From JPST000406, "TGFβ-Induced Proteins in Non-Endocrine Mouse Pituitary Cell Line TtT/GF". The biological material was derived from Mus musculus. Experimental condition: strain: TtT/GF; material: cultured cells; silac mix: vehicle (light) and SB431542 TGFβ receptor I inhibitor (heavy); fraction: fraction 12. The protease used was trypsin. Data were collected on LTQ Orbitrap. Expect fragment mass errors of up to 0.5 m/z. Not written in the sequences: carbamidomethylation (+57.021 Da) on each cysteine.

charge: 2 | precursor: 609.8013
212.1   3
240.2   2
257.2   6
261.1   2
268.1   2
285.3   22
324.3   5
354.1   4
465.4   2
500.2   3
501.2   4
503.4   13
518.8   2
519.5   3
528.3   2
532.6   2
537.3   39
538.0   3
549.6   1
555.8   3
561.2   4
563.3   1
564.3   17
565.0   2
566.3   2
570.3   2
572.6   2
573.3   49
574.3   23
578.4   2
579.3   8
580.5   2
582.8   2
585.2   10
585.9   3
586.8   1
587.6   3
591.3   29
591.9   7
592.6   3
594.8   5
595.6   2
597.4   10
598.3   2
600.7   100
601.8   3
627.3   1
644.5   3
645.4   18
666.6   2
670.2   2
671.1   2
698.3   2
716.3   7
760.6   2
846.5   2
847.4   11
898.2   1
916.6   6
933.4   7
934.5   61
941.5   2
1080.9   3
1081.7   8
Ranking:
1. HFSSDAAPQPR(+6), 0.99
Elemental formula: C46[13C]6H77N17O17
Monoisotopic mass: 1217.5885 Da
Mass error: -0.3 ppm
Intensity explained: 46%
Bonds covered: 7 of 10
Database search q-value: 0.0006
From protein: E3 ubiquitin-protein ligase UBR4 (Ubr4, A2AN08)
Taxon: Mus musculus
Measured neutral mass: 1217.588 Da
Order not shown by the fragments: P8-Q9, P10-R11
What each peak is: 600.7 precursor-18(2+), 934.5 y9, 285.3 b2, 645.4 y6, 503.4 y4, 847.4 y8, 1081.7 y10, 716.3 b7, 916.6 y9-18, 257.2 a2, 354.1 b3-18, 941.5 b9, 760.6 y7